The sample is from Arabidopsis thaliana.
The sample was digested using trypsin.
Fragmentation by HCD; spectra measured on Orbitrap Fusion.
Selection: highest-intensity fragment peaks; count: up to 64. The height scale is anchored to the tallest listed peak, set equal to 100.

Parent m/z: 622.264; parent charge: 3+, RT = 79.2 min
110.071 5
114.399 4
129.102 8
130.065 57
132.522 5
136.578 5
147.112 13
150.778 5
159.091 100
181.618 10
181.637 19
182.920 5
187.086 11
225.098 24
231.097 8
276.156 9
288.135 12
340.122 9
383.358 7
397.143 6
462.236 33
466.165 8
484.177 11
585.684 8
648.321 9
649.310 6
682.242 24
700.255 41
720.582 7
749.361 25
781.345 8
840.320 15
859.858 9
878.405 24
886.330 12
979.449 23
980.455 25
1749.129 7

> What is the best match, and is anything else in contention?
SHDGSSEWTETWWEK
Confidence: very strong, 99%

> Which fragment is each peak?
immonium H 110.071, y1-H2O 129.102, y1 147.112, immonium W 159.091, b2 225.098, int. TE 231.097, y2 276.156, int. WT 288.135, b3 340.122, b4 397.143, y3 462.236, b5-H2O 466.165, b5 484.177, y4 648.321, b7-H2O 682.242, b7 700.255, y5 749.361, y6 878.405, b8 886.330, y7 979.449, y7+i 980.455